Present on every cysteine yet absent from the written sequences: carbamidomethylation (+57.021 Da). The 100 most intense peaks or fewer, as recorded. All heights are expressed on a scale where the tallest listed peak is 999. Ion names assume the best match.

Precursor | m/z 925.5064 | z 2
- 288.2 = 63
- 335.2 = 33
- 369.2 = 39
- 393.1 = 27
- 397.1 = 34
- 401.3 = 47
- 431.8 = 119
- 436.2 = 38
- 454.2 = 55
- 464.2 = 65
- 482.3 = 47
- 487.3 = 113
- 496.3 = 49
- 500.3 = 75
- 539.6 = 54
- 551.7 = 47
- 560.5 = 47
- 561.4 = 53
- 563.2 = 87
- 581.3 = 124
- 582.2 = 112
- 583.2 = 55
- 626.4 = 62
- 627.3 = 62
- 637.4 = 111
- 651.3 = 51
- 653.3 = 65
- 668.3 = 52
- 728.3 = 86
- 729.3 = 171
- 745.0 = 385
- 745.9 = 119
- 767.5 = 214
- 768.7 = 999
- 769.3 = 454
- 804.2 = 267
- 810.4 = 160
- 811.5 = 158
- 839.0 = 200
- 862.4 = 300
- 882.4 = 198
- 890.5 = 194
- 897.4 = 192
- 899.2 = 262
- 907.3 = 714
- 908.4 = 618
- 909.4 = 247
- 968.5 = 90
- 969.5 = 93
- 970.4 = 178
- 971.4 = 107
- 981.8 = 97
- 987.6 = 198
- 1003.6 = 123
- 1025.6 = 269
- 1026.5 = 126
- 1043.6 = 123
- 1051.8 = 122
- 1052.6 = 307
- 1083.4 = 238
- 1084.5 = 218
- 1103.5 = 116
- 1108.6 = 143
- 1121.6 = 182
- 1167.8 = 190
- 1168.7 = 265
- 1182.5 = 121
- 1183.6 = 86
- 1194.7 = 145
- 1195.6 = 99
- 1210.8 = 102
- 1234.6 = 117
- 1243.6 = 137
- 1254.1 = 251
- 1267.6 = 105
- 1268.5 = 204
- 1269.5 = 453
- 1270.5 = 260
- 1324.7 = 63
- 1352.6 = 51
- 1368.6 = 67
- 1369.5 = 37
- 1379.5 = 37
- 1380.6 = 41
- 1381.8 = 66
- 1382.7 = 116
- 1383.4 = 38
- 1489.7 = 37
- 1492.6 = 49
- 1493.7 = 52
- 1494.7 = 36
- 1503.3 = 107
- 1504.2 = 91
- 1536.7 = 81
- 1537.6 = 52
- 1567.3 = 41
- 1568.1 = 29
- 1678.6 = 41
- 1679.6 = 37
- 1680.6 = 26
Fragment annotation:
- y3 +SPK(+4), 335.2
- y6 +FCS, 729.3
- y8 +QL, 970.4
- y9 +L, 1083.4
- y10 +V, 1182.5
- y11 +S, 1269.5
- y12 +V, 1368.6
- y14 +PA, 1536.7
- y14^2+, 768.7
- b5, 482.3
- b6 +V, 581.3
- b7 +S, 668.3
- b11, 1121.6
- b12 +F, 1268.5
- b4-H2O, 393.1
- b5-H2O, 464.2
- b6-H2O, 563.2
- b9-H2O, 862.4
- b11-H2O, 1103.5
- a5, 454.2
- y8 iso1, 971.4
- y10 iso1, 1183.6
- y11 iso1, 1270.5
- y12 iso1, 1369.5
- y14 iso1, 1537.6
Best match: ELAPAVSVLQLFCSSPK(+4) [99%]
Mods: a SILAC label on K17
Molecular formula: C83H132[2H]4N20O25S
Share of listed intensity explained: 29%
Bond coverage: 9 of 16
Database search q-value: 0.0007
Neutral mass: 1848.998 Da

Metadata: Organism of origin: Homo sapiens. Sample conditions: strain: 293T; material: cell lysate; extract: streptavidin affinity purification. Cleaved with trypsin. Acquisition instrument: LTQ Orbitrap Velos. Fragment tolerance: 0.5 m/z.